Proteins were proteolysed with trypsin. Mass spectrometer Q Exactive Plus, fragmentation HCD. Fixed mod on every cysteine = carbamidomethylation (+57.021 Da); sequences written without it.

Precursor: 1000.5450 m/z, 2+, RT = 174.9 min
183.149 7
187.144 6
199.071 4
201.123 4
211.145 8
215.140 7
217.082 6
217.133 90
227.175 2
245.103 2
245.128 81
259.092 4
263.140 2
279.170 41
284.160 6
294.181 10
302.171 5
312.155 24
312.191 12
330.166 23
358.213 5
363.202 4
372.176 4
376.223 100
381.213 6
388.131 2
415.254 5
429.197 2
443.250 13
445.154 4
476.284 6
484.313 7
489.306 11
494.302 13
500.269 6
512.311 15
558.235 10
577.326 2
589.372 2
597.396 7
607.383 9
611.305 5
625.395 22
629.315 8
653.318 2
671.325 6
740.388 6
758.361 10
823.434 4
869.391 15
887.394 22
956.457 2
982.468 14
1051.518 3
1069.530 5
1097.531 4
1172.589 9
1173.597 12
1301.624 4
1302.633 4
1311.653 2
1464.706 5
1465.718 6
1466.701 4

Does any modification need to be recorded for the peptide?
No, nothing to report.

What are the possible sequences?
1. DTLLGEEELPLTSLLPFL - very high

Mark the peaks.
internal LP-CO 183.149; internal TL-CO 187.144; b2-H2O 199.071; internal SL 201.123; internal LP 211.145; internal TL 215.140; b2 217.082; internal PF-CO 217.133; internal LL 227.175; internal PF 245.128; internal EE 259.092; y2 279.170; internal PLT-H2O 294.181; a3 302.171; b3-H2O 312.155; internal PLT 312.191; b3 330.166; y3-H2O 358.213; internal EEL 372.176; y3 376.223; a4 415.254; internal LGEE 429.197; b4 443.250; internal GEEE 445.154; y4 489.306; b5 500.269; internal PLTSL 512.311; b6-H2O 611.305; internal PLTSLL 625.395; b6 629.315; b7 758.361; b8-H2O 869.391; b8 887.394; b9-H2O 982.468; b10 1097.531; b12 1311.653

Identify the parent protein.
C2 calcium-dependent domain-containing protein 4C (C2cd4c, Q5HZI2), residues 402 to 419.

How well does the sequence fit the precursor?
The expected m/z is 1000.5455, making the error -0.5 ppm.

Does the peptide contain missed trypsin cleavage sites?
No, none.

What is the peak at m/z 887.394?
The signal at m/z 887.394 corresponds to b8, namely the first 8 residues (DTLLGEEE), charge 1+.